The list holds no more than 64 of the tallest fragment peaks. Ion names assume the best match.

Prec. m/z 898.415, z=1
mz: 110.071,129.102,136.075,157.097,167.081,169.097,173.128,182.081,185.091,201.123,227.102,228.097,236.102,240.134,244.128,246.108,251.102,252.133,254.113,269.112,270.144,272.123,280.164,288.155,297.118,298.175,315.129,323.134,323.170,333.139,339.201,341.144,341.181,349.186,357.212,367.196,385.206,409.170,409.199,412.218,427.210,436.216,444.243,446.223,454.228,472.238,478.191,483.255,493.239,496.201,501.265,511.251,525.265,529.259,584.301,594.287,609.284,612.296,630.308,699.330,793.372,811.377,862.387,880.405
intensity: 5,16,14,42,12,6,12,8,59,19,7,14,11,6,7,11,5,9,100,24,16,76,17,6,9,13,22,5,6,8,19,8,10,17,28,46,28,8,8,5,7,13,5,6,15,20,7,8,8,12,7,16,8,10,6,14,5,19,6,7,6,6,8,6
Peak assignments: {"182.081": "y1", "269.112": "y2", "811.377": "y8", "185.091": "b2", "272.123": "b3", "385.206": "b4", "472.238": "b5", "529.259": "b6", "630.308": "b7", "251.102": "y2-H2O", "409.170": "y4-H2O", "496.201": "y5-H2O", "609.284": "y6-H2O", "793.372": "y8-H2O", "367.196": "b4-H2O", "454.228": "b5-H2O", "511.251": "b6-H2O", "612.296": "b7-H2O", "699.330": "b8-H2O", "157.097": "a2", "244.128": "a3", "357.212": "a4", "444.243": "a5", "501.265": "a6", "880.405": "p-H2O", "173.128": "internal-SL-CO", "201.123": "internal-SL", "228.097": "internal-SGT-H2O", "246.108": "internal-SGT", "270.144": "internal-SLS-H2O", "280.164": "internal-PSL-H2O", "288.155": "internal-SLS", "298.175": "internal-PSL", "333.139": "internal-SGTS", "136.075": "immonium Y"}
Likeliest peptide: SPSLSGTSY [confident, 99%]
Modifications: none; Molecular formula: C38H59N9O16; Calculated mass: 897.4080 Da; Matched intensity: 62%; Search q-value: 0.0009; Measured neutral mass: 897.408 Da; Order not shown by the fragments: none

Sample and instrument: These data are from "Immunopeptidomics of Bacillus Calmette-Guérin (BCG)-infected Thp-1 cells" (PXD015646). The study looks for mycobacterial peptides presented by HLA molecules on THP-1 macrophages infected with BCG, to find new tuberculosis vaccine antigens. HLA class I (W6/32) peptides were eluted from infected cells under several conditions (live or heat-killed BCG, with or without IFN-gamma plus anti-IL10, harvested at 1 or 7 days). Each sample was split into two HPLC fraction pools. Sample details: organism: Homo sapiens infected with Mycobacterium bovis BCG; strain: THP-1; material: macrophage-like cells (PMA-differentiated); treatment: infection with BCG-GFP; extract: HLA class I-bound peptides (W6/32 immunoprecipitation); fraction: pooled even HPLC fractions. Protease treatment was omitted before the peptides were measured. Measurements were performed with Orbitrap Fusion Lumos as the instrument.